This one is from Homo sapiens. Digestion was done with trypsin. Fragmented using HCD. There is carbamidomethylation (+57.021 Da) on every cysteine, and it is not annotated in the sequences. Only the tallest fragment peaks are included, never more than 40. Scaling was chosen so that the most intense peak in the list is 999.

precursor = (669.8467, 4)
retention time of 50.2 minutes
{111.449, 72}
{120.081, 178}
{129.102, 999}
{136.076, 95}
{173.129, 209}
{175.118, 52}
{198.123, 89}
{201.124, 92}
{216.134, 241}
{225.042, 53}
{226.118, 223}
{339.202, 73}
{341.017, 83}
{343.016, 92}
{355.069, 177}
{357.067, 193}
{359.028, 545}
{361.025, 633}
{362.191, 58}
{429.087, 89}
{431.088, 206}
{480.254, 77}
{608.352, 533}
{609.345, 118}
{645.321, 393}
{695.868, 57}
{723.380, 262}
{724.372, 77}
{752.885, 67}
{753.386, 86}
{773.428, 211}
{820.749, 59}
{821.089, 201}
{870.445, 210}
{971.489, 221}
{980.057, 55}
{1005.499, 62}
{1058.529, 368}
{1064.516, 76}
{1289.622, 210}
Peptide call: SKPQLARYLGGSMDLSTFDFRTGK with an M+1 precursor
Posterior probability: 90%
Modified residues: none
Chemical formula: C118H187N33O36S
Protein match: Methyl-CpG-binding domain protein 3 (MBD3, O95983)
Protein positions: 45-68
Neutral mass: 2675.358 Da (M+1 peak)
Marked peaks: 129.102 y1-H2O; 608.352 y5; 1058.529 y9; 723.380 y6; 216.134 b2; 971.489 y8; 870.445 y7; 821.089 y22+++ isotope; 120.081 imm. F; 136.076 imm. Y; 198.123 b2-H2O; 753.386 b14++ isotope; 339.202 int PQL; 752.885 b14++; 820.749 y22+++; 362.191 y6++